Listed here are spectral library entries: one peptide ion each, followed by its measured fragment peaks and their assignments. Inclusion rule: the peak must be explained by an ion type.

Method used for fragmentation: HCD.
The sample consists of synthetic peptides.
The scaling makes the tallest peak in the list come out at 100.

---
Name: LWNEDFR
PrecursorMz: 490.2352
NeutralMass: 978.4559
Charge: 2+
mz: [112.087, 120.081, 158.094, 159.092, 175.119, 216.098, 226.082, 235.108, 244.092, 263.102, 272.176, 300.171, 301.129, 305.161, 322.187, 359.120, 420.187, 437.214, 548.245, 566.258, 663.274, 680.300, 849.353, 866.379]
h: [2, 8, 5, 30, 19, 2, 2, 3, 7, 3, 32, 8, 3, 9, 100, 7, 4, 13, 3, 10, 18, 73, 4, 25]
assignment: ["Imm-R-NH3", "Imm-F", "y1-NH3", "Imm-W", "y1", "internal NE-CO", "internal NE-H2O", "internal DF-CO", "internal NE", "internal DF", "a2", "b2", "internal WN", "y2-NH3", "y2", "internal NED", "y3-NH3", "y3", "y4-H2O", "y4", "y5-NH3", "y5", "y6-NH3", "y6"]
Match confidence: very strong